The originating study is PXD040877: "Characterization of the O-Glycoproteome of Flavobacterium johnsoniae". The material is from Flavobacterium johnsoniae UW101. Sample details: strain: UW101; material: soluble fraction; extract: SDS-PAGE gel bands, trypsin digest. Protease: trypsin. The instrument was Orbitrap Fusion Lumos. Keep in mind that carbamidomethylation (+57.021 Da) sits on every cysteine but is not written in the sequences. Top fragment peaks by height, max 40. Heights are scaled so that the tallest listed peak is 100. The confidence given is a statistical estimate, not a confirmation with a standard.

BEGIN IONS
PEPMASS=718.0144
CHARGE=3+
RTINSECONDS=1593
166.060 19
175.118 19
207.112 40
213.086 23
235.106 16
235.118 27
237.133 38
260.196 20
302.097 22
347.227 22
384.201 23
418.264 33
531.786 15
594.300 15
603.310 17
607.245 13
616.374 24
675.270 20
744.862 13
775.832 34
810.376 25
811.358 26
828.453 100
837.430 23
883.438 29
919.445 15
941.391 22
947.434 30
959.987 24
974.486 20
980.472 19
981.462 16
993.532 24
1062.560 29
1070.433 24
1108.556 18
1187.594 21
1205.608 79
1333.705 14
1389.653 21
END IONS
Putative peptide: KAYM(ox)NSVHPDYNNAIASLK - 98%
Mods: oxidation on M4; Precursor mass error: -9.5 ppm; Intensity explained: 43%; Cleavages seen: 9 of 18; Protein: TPR repeat-containing protein (Fjoh_0488, A5FMN9); Taxon: Flavobacterium johnsoniae; Peptide ends: one end was not made by the enzyme; Residues the ladder does not order: K1-V7, Y11-N13, L18-K19
Fragment ions: 260.20 y2, 347.23 y3, 418.26 y4, 594.30 y11-H2O(2+), 603.31 y11(2+), 607.25 b5-NH3, 675.27 int PDYNNA, 775.83 b13(2+), 810.38 b7, 811.36 b14(2+), 883.44 b8-CH4SO, 919.45 a8, 947.43 b8, 993.53 y9, 1108.56 y10, 1187.59 y11-H2O, 1205.61 y11